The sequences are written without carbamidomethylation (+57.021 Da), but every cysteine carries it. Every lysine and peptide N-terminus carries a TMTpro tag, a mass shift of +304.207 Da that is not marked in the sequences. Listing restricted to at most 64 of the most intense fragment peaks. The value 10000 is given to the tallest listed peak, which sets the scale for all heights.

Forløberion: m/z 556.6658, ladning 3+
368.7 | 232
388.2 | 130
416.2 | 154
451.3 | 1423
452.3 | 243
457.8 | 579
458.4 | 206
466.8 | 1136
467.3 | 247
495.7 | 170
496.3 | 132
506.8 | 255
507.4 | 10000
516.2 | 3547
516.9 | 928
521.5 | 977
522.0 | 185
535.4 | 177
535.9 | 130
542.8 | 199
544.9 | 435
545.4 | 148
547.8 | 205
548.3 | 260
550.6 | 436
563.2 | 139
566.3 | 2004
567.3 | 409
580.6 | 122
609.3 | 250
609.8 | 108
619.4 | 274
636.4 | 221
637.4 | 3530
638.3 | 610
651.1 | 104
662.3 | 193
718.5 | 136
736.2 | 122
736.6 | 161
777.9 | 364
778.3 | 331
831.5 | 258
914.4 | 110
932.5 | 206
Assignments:
451.3 y1
566.3 y2
637.4 y3
368.7 y4(2+)
831.5 b5
932.5 b6
516.2 b7(2+)
548.3 y2-H2O
619.4 y3-H2O
457.8 b6-H2O(2+)
507.4 b7-H2O(2+)
466.8 b6(2+) or y6-H2O(2+)
452.3 y1+i
567.3 y2+i
638.3 y3+i
Sequences that fit:
1. EGINLTVADK (firm)
Modifications: only the fixed ones
Molecular formula: C61[13C]14H128N14[15N]4O23
Error: +0.3 ppm
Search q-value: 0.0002
Measured neutral mass: 1666.976 Da

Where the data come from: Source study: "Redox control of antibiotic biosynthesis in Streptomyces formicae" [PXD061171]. Sampled organism(s): Streptomyces formicae. Sample details: material: whole-cell biomass; medium: SFM agar; time: 5 days growth. The sample was digested using trypsin. Which instrument and fragmentation? Orbitrap Eclipse and CID. Fragment tolerance: 0.5 m/z.